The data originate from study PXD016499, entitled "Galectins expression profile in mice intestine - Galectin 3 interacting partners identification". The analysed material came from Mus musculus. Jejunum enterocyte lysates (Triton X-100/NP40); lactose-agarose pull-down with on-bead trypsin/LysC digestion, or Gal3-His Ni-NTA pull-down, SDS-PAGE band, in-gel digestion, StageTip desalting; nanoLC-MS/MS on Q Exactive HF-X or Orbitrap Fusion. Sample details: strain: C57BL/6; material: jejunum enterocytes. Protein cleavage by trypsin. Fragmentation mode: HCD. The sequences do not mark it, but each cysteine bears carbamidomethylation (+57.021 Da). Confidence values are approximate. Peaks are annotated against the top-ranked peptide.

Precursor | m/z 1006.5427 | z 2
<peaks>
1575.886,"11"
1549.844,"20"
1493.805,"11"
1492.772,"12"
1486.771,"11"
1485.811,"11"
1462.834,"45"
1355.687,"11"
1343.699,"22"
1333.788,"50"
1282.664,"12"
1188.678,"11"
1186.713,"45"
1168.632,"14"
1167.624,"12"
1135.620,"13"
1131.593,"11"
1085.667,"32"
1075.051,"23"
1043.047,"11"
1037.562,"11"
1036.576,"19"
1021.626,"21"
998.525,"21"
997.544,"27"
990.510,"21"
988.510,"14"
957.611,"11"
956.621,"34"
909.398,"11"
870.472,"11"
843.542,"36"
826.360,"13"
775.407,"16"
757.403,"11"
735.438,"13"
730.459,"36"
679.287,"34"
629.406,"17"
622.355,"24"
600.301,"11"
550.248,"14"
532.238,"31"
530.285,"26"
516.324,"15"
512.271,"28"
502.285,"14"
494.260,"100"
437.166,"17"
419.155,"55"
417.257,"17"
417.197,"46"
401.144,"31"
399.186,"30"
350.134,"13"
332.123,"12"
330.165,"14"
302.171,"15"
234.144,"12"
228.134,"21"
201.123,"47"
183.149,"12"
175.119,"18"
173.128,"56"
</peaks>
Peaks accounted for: 417.257 is y3 | 516.324 is y4 | 629.406 is y5 | 730.459 is y6 | 843.542 is y7 | 956.621 is y8 | 1085.667 is y9 | 1186.713 is y10 | 1333.788 is y11 | 1462.834 is y12 | 1575.886 is y13 | 350.134 is b3 | 437.166 is b4 | 550.248 is b5 | 679.287 is b6 | 826.360 is b7 | 332.123 is b3-18 | 419.155 is b4-18 | 532.238 is b5-18 | 909.398 is b8-18 | 997.544 is p-18^2+ | 330.165 is int. SLE | 417.197 is int. SSLE
Call: [Acetyl]-YGSSLEFTELLTLVNRK - 0.90
Chemical formula: C91H146N22O29
Matched intensity: 43%
Backbone bonds with an ion: 12 of 16
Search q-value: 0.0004
Protein's organism: Mus musculus
Neutral mass: 2011.071 Da